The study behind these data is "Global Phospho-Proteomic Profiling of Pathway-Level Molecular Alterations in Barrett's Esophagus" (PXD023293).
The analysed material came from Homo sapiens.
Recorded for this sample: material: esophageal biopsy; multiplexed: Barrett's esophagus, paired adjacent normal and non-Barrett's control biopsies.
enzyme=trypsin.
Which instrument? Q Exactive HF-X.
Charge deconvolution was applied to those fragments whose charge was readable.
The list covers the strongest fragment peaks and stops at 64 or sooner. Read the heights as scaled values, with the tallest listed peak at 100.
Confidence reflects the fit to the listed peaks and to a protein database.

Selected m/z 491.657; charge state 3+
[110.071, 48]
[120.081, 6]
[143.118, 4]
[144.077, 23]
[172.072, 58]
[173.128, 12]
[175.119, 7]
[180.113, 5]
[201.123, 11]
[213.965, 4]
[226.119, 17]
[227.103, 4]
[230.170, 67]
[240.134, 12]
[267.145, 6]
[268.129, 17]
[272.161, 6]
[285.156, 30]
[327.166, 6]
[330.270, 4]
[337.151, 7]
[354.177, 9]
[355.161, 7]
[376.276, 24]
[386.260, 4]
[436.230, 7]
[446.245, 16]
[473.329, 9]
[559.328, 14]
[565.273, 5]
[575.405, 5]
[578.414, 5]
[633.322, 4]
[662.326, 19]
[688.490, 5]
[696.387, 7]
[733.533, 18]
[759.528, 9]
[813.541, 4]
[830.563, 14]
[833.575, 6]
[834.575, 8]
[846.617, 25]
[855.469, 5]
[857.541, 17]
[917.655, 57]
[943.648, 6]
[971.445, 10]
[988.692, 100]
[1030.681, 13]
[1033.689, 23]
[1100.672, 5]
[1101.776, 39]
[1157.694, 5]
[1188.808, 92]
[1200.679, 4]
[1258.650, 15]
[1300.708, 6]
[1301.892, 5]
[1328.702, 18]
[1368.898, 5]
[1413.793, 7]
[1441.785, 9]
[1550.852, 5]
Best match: NGLSLAALK(+229.16)K(+229.16) [near certain]
Theoretical neutral mass: 1471.9492 Da
Matched intensity: 59%
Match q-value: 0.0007
From protein: Histone H1.5 (H1-5, P16401)
Identified fragments:
[110.071, 48] [?]
[120.081, 6] [?]
[143.118, 4] [?]
[144.077, 23] [a2]
[172.072, 58] [b2]
[173.128, 12] [internal-LS-CO]
[175.119, 7] [?]
[180.113, 5] [?]
[201.123, 11] [internal-LS]
[213.965, 4] [?]
[226.119, 17] [?]
[227.103, 4] [?]
[230.170, 67] [whole tag]
[240.134, 12] [?]
[267.145, 6] [b3-H2O]
[268.129, 17] [b3-NH3]
[272.161, 6] [internal-SLA]
[285.156, 30] [b3]
[327.166, 6] [?]
[330.270, 4] [?]
[337.151, 7] [?]
[354.177, 9] [b4-H2O]
[355.161, 7] [b4-NH3]
[376.276, 24] [y1]
[386.260, 4] [?]
[436.230, 7] [?]
[446.245, 16] [?]
[473.329, 9] [?]
[559.328, 14] [?]
[565.273, 5] [?]
[575.405, 5] [?]
[578.414, 5] [?]
[633.322, 4] [?]
[662.326, 19] [?]
[688.490, 5] [?]
[696.387, 7] [?]
[733.533, 18] [y2]
[759.528, 9] [?]
[813.541, 4] [?]
[830.563, 14] [?]
[833.575, 6] [?]
[834.575, 8] [?]
[846.617, 25] [y3]
[855.469, 5] [?]
[857.541, 17] [?]
[917.655, 57] [y4]
[943.648, 6] [?]
[971.445, 10] [?]
[988.692, 100] [y5]
[1030.681, 13] [?]
[1033.689, 23] [?]
[1100.672, 5] [?]
[1101.776, 39] [y6]
[1157.694, 5] [?]
[1188.808, 92] [y7]
[1200.679, 4] [?]
[1258.650, 15] [?]
[1300.708, 6] [?]
[1301.892, 5] [y8]
[1328.702, 18] [?]
[1368.898, 5] [?]
[1413.793, 7] [?]
[1441.785, 9] [?]
[1550.852, 5] [?]